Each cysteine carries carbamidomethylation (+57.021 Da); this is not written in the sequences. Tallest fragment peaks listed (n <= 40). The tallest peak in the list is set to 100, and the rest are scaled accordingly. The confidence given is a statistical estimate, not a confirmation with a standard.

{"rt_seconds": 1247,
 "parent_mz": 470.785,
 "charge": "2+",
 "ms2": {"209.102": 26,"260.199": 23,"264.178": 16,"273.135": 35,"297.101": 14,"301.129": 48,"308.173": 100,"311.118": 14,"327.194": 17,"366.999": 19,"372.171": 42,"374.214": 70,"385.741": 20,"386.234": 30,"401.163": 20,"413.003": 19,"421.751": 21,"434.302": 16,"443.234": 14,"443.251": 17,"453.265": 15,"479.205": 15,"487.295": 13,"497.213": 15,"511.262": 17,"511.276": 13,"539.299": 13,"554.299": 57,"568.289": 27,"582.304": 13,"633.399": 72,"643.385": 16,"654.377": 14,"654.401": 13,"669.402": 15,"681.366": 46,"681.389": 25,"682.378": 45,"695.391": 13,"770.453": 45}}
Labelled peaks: y2+ 260.199, b3+ 308.173, int. AHY 372.171, int. YPLI 487.295, b5+ 568.289, y5+ 633.399, b6+ 681.366, y6+ 770.453
Interpretation: VAHYPLIK
ID confidence: 95%
Runners-up: none close
Explained intensity: 34%; Taxon: Brucella abortus; Neutral mass: 939.555 Da; Stretches of unproven order: V1-A2, Y4-P5, I7-K8

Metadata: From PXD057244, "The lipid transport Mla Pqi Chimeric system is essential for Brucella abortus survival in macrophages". The sample is from Brucella abortus. Recorded for this sample: material: cell lysate; extract: Strep-tag affinity pull-down of MpcA (MagStrep XT beads). Peptides were produced with trypsin as the protease. Data acquired on timsTOF Pro.